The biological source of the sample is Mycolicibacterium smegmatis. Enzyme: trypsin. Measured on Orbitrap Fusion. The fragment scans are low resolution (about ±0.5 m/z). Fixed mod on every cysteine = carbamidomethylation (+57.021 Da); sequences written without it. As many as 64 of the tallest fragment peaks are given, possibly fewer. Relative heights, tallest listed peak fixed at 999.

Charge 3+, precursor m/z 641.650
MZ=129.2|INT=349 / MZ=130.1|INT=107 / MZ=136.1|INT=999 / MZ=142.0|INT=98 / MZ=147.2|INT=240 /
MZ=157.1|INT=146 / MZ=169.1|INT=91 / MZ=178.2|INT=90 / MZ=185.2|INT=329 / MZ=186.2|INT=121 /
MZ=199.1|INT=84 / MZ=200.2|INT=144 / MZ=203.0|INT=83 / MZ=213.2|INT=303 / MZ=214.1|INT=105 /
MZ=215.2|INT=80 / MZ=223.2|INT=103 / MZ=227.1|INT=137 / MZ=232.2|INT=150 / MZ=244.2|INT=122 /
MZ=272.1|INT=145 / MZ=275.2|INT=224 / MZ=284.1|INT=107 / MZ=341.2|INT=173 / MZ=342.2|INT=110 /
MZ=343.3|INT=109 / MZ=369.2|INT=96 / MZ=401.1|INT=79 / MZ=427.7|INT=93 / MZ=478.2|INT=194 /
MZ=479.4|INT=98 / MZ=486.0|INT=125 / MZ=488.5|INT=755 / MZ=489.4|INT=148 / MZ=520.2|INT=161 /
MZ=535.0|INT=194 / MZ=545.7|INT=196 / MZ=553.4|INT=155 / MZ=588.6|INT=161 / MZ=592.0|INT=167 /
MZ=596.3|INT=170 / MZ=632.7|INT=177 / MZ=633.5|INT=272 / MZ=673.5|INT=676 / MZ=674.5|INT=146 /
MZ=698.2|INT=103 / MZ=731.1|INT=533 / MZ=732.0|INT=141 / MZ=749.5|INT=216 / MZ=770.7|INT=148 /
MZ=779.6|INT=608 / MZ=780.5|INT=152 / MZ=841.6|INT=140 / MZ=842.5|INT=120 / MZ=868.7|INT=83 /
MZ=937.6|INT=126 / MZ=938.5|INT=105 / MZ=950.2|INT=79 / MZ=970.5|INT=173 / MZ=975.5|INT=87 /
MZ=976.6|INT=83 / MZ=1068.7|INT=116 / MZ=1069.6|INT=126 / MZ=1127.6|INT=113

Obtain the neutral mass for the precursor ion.
In daltons, 1921.928, from (m/z − 1.00728) × 3.

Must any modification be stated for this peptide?
No modifications to list.

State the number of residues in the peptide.
17 amino acid residues.

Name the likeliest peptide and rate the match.
SDYPDGVVDHERPLAPR
How sure: 99%

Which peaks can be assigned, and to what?
* 136.1 = imm. Y
* 157.1 = y1-H2O+
* 185.2 = b2-H2O+
* 203.0 = b2+
* 272.1 = y2+
* 488.5 = y8++
* 520.2 = y14+++
* 553.4 = y5+
* 673.5 = y12++
* 731.1 = y13++
* 779.6 = y14++
* 975.5 = y8+

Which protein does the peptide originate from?
Phosphohistidine phosphatase (MSMEG_5006, A0R268), residues 12 to 28; the same sequence is also encoded elsewhere (other genes: 1).

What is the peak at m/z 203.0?
The peak at m/z 203.0 belongs to b2+, i.e. the first 2 residues (SD), charge 1+.